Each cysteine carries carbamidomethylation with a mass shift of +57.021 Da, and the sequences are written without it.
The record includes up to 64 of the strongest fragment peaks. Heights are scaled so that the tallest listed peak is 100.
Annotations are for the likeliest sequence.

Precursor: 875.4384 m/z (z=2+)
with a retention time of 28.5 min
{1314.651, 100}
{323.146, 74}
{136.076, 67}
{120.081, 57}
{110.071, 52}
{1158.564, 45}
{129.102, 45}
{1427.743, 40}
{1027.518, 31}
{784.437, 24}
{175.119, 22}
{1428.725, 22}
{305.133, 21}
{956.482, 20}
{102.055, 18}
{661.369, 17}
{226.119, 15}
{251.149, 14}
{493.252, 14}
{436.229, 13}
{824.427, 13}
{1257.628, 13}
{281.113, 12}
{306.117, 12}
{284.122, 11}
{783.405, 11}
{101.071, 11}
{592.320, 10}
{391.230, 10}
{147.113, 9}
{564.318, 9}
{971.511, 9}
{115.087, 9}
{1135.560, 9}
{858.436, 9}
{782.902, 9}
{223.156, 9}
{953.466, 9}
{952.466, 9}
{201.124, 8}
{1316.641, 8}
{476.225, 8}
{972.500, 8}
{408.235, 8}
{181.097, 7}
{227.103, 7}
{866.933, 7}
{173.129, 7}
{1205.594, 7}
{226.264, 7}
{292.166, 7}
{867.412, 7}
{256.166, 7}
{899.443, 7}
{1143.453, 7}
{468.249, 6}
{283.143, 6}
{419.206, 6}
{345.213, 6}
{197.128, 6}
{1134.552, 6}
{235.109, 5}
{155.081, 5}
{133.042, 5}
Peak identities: 175.119 y1, 784.437 y6, 956.482 y8, 1027.518 y9, 1158.564 y10, 1257.628 y11, 1314.651 y12, 1427.743 y13, 782.902 y14 2+, 323.146 b3, 436.229 b4, 493.252 b5, 592.320 b6, 305.133 b3-H2O, 306.117 b3-NH3, 419.206 b4-NH3, 476.225 b5-NH3, 408.235 a4, 866.933 prec-NH3 2+, 223.156 internal HL-CO, 251.149 internal HL, 110.071 imm. H, 120.081 imm. F, 136.076 imm. Y, 783.405 y14 2+ iso1
Sequences that fit: {"ANHLGVMAGDIYSVFR": "99%"}
Chemical formula: C78H120N22O22S; Mass error: -2.6 ppm; Share of listed intensity explained: 64%; Bond coverage: 9 of 15; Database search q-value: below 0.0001; Neutral mass: 1748.862 Da

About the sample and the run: Proteins were digested with trypsin. Acquisition instrument: Orbitrap Exploris 480.